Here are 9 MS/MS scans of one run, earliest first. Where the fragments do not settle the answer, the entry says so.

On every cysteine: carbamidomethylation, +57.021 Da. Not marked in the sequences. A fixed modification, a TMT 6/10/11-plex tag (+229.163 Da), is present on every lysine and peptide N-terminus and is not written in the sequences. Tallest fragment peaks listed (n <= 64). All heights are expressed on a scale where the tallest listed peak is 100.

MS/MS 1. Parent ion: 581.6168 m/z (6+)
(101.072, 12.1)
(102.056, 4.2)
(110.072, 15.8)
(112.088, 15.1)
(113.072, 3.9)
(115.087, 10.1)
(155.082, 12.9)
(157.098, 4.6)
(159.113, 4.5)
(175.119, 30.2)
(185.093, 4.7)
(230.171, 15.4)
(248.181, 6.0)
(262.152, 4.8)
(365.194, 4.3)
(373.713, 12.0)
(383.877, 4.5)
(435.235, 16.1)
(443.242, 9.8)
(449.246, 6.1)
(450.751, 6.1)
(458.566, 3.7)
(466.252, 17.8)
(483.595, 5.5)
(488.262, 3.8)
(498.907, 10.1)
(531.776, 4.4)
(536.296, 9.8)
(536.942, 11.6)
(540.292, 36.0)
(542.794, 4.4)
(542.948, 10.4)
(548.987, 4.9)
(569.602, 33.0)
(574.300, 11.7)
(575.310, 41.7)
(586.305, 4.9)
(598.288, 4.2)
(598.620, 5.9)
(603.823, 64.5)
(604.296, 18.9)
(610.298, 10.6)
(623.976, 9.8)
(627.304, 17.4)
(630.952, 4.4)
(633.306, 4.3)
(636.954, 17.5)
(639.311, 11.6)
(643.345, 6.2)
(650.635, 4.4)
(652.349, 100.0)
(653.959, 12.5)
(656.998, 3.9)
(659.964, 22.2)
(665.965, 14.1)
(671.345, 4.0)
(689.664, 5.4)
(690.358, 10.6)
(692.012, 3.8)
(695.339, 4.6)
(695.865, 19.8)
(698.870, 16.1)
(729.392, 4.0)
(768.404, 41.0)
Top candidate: SLCRPGPSSRS(+79.97)PDSDSVSPGPQRPPPSSQR (prob. 75%); SLCRPGPSS(+79.97)RSPDSDSVSPGPQRPPPSSQR (prob. 10%); SLCRPGPSSRSPDS(+79.97)DSVSPGPQRPPPSSQR (prob. 5%)
Ions assigned (top candidate): {"101.072": "imm. Q", "112.088": "imm. R-17", "155.082": "internal PG", "157.098": "internal PS-28", "175.119": "y1", "185.093": "internal PS", "230.171": "tag ion", "373.713": "b4^2", "383.877": "y10^3", "435.235": "y12^3", "443.242": "b10^3", "450.751": "b6^2", "498.907": "b11^3", "536.296": "internal PGPQR", "542.794": "b8^2", "569.602": "b13^3", "574.300": "y5", "575.310": "y10^2", "586.305": "b9^2", "603.823": "y11^2", "636.954": "b15^3", "643.345": "y12-18^2", "652.349": "y12^2", "665.965": "b16^3", "671.345": "y6", "695.865": "y13^2", "698.870": "b11-98^2", "729.392": "b4-17", "768.404": "y7"}

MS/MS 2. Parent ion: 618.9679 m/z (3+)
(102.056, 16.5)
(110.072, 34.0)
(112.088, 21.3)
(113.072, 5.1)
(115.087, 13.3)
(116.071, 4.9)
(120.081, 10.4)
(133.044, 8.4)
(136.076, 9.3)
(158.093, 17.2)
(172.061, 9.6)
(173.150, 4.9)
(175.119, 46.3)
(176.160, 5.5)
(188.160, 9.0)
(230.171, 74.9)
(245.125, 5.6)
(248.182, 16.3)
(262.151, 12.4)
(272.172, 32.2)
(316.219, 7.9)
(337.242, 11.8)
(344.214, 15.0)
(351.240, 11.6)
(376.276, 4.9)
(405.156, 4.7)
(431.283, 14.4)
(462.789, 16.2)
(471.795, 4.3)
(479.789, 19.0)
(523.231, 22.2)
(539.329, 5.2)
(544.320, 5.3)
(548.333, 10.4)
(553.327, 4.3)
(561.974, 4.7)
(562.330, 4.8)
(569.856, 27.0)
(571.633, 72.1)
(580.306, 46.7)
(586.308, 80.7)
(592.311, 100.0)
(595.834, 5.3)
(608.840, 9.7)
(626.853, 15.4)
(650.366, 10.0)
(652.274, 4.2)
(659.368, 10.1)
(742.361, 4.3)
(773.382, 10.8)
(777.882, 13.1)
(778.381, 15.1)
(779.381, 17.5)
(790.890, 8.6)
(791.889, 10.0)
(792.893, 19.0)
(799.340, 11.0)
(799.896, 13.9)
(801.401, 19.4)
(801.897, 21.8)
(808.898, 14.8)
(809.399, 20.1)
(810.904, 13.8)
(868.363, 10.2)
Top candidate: NKSTS(+79.97)FETCSR (prob. 80%); NKST(+79.97)SFETCSR (prob. 10%); NKS(+79.97)TSFETCSR (prob. 5%)
Ions assigned (top candidate): {"102.056": "imm. E", "112.088": "imm. R-17", "120.081": "imm. F", "133.044": "imm. C(cam)", "158.093": "y1-17", "175.119": "y1", "230.171": "tag ion", "245.125": "y2-17", "262.151": "y2", "316.219": "a1", "344.214": "b1", "351.240": "b2^2", "405.156": "y3-17", "479.789": "b5-98^2", "523.231": "y4", "553.327": "b6-98^2", "586.308": "parent-98^3", "652.274": "y5", "799.340": "y6", "868.363": "y7-98"}

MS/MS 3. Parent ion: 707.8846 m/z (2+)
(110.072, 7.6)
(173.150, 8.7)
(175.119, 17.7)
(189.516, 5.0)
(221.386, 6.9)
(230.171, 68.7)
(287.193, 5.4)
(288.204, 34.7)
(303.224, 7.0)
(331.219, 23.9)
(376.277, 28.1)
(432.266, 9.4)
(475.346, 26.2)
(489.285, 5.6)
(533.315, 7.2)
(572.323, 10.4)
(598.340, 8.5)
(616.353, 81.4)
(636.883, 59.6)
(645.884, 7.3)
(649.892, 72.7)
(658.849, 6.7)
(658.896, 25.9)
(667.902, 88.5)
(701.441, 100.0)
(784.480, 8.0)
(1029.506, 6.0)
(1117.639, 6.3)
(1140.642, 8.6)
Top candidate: TTTT(+79.97)PEVK (prob. 99%)
Ions assigned: {"230.171": "tag ion", "303.224": "a1", "331.219": "b1", "376.277": "y1", "432.266": "b2", "475.346": "y2", "533.315": "b3", "616.353": "b4-98", "658.896": "parent-98^2", "701.441": "y4", "784.480": "y5-98"}

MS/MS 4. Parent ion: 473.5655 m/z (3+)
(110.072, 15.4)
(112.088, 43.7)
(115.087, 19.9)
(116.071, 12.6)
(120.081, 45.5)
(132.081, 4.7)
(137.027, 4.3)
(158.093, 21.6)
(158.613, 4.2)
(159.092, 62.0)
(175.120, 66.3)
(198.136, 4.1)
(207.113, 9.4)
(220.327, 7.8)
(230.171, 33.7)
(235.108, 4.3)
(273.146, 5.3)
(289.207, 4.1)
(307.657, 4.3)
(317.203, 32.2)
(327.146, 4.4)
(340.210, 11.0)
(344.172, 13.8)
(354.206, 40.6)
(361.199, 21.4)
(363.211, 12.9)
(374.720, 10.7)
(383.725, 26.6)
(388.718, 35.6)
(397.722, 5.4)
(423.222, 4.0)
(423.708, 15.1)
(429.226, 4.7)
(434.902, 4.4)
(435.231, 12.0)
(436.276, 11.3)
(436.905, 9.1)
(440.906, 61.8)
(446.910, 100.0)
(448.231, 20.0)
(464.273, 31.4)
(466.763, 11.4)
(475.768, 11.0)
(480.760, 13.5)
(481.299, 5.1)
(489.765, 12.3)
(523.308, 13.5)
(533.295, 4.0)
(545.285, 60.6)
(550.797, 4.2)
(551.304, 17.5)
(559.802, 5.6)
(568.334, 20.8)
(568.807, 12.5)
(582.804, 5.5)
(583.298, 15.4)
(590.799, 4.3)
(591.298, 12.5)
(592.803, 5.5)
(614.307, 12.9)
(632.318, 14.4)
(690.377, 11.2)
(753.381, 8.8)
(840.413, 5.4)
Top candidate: SFSRS(+79.97)PSWR (prob. 99%)
Ions assigned: {"112.088": "imm. R-17", "120.081": "imm. F", "158.093": "y1-17", "159.092": "imm. W", "175.120": "y1", "207.113": "internal FS-28", "230.171": "tag ion", "235.108": "internal FS", "273.146": "y4^2", "289.207": "a1", "307.657": "y5-98^2", "317.203": "b1", "344.172": "y2-17", "354.206": "b4^2", "361.199": "y2", "388.718": "b5-98^2", "429.226": "y7-98^2", "436.276": "a2", "440.906": "parent-98^3", "448.231": "y3", "464.273": "b2", "480.760": "b7-98^2", "523.308": "a3", "533.295": "b3-18", "545.285": "y4", "551.304": "b3", "614.307": "y5-98", "690.377": "b4-17"}

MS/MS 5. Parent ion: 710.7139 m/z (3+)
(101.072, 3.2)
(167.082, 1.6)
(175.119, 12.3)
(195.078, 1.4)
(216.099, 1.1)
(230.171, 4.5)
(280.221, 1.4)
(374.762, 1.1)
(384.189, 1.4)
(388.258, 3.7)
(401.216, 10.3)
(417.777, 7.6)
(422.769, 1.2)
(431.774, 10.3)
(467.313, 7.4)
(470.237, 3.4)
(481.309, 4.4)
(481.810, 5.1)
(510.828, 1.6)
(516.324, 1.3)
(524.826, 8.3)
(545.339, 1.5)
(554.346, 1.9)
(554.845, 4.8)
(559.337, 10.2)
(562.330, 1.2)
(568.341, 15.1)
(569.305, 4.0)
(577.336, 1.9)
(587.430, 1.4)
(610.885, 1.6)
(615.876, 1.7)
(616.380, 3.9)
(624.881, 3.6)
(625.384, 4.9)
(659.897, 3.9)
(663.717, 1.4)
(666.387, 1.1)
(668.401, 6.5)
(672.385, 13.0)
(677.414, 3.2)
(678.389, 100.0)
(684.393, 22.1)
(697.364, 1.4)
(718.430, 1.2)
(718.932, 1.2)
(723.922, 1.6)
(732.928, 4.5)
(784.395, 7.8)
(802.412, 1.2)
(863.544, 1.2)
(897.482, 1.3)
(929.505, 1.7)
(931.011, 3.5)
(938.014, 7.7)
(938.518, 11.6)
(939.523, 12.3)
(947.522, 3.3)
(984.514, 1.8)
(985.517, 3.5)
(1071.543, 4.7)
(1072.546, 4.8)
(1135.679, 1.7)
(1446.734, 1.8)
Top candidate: KTSSVSSISQVS(+79.97)PER (prob. 99%)
Ions assigned: {"101.072": "imm. Q", "175.119": "y1", "230.171": "tag ion", "384.189": "y3-17", "388.258": "b3^2", "401.216": "y3", "422.769": "b4-18^2", "431.774": "b4^2", "470.237": "y4-98", "481.309": "b5^2", "481.810": "b5^2+i", "524.826": "b6^2", "559.337": "b7-18^2", "568.341": "b7^2", "569.305": "y5-98", "587.430": "b1", "615.876": "b8-18^2", "624.881": "b8^2", "625.384": "b8^2+i", "668.401": "b9^2", "697.364": "y6-98", "723.922": "b10-17^2", "784.395": "y7-98", "897.482": "y8-98", "984.514": "y9-98", "1071.543": "y10-98", "1072.546": "y10-98+i", "1135.679": "b7"}

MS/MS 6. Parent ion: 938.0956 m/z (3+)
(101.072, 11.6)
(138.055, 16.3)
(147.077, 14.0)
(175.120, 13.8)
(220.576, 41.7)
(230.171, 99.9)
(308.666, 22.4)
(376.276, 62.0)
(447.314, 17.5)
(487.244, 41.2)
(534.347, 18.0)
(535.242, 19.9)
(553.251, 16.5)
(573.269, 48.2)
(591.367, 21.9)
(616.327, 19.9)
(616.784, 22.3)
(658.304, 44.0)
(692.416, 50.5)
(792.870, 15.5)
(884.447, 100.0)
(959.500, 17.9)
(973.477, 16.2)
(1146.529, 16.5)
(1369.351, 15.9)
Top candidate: RDDIEDGDSM(+15.99)ISSATS(+79.97)DTGSAK (prob. 30%); RDDIEDGDSM(+15.99)ISSAT(+79.97)SDTGSAK (prob. 20%); RDDIEDGDSM(+15.99)ISS(+79.97)ATSDTGSAK (prob. 20%); RDDIEDGDSM(+15.99)IS(+79.97)SATSDTGSAK (prob. 15%)
Ions assigned (top candidate): {"230.171": "tag ion", "308.666": "b3^2", "376.276": "y1", "447.314": "y2", "487.244": "b6^2", "534.347": "y3", "573.269": "b8^2", "591.367": "y4", "616.327": "b3", "616.784": "b9^2", "692.416": "y5", "973.477": "b6", "1146.529": "y9"}

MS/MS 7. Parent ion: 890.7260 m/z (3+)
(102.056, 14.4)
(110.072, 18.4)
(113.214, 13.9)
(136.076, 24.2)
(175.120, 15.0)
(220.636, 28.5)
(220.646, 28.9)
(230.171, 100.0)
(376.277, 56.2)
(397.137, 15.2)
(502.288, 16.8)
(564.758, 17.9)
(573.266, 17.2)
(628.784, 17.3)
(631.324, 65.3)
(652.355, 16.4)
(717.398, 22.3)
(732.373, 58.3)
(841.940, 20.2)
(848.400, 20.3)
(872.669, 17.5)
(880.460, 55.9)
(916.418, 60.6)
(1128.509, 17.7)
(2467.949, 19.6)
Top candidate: AGGSETDS(+79.97)PDQGESVYEEM(+15.99)K (prob. 90%)
Ions assigned: {"102.056": "imm. E", "136.076": "imm. Y", "230.171": "tag ion", "376.277": "y1", "502.288": "b4", "631.324": "b5", "652.355": "y3", "717.398": "y4-64", "732.373": "b6", "880.460": "y5-64", "916.418": "b8-98", "1128.509": "b10-98"}

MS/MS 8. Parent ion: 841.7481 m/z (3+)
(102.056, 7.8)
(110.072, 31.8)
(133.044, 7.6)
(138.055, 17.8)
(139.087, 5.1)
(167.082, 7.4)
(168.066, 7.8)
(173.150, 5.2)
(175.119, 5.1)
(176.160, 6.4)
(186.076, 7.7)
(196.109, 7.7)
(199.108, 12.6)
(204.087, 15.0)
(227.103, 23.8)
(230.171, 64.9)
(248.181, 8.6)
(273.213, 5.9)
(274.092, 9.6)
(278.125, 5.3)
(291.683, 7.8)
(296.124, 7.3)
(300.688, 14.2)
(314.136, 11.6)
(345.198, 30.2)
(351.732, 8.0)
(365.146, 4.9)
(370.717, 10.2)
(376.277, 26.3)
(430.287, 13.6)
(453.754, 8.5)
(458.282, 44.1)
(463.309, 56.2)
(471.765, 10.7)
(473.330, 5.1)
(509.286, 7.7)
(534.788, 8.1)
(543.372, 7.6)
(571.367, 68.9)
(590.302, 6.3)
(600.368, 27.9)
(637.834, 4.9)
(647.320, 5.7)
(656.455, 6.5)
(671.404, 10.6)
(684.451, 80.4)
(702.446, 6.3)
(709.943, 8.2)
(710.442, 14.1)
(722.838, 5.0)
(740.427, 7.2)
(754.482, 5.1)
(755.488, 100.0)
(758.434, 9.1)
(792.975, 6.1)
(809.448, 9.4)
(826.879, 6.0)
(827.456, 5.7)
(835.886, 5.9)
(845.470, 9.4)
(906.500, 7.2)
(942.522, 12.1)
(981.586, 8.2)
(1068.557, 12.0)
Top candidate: DIILAPESCEGS(+79.97)PSSAHSK (prob. 98%)
Ions assigned: {"102.056": "imm. E", "110.072": "imm. H", "133.044": "imm. C(cam)", "199.108": "internal PE-28", "227.103": "internal PE", "230.171": "tag ion", "291.683": "y3-18^2", "296.124": "internal PES-18", "300.688": "y3^2", "314.136": "internal PES", "345.198": "b1", "370.717": "y5-18^2", "376.277": "y1", "430.287": "a2", "458.282": "b2", "463.309": "y2", "471.765": "y7^2", "534.788": "y9-98^2", "543.372": "a3", "571.367": "b3", "600.368": "y3", "656.455": "a4", "671.404": "y4", "684.451": "b4", "722.838": "y12-98^2", "740.427": "y5-18", "755.488": "b5", "758.434": "y5", "827.456": "y6-18", "835.886": "y14-98^2", "845.470": "y6", "942.522": "y7", "981.586": "b7", "1068.557": "y9-98"}

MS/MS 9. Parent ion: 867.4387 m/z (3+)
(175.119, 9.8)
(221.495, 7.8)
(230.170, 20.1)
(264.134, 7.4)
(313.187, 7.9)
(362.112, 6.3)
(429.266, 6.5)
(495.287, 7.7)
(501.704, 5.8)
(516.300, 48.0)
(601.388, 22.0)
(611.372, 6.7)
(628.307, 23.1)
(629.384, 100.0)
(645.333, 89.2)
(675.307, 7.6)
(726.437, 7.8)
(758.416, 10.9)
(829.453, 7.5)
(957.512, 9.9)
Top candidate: AQSLPPS(+79.97)PENAELQAIPGSQTR (prob. 90%)
Ions assigned: {"175.119": "y1", "230.170": "tag ion", "313.187": "internal LQA", "362.112": "internal PPS(+79.97)", "429.266": "b2", "516.300": "b3", "601.388": "a4", "611.372": "b4-18", "628.307": "y6-17", "629.384": "b4", "645.333": "y6", "726.437": "b5", "758.416": "y7", "829.453": "y8", "957.512": "y9"}

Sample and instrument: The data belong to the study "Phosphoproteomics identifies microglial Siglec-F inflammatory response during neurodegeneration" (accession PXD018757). The sample comes from Mus musculus. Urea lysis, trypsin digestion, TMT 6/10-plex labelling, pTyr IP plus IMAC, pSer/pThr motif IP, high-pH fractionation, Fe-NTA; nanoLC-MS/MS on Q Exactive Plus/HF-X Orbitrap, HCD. Experimental condition: method: TMT labelled, phosphopeptide enrichment, LC-MS/MS. Digestion protease: trypsin. Fragmentation type: HCD.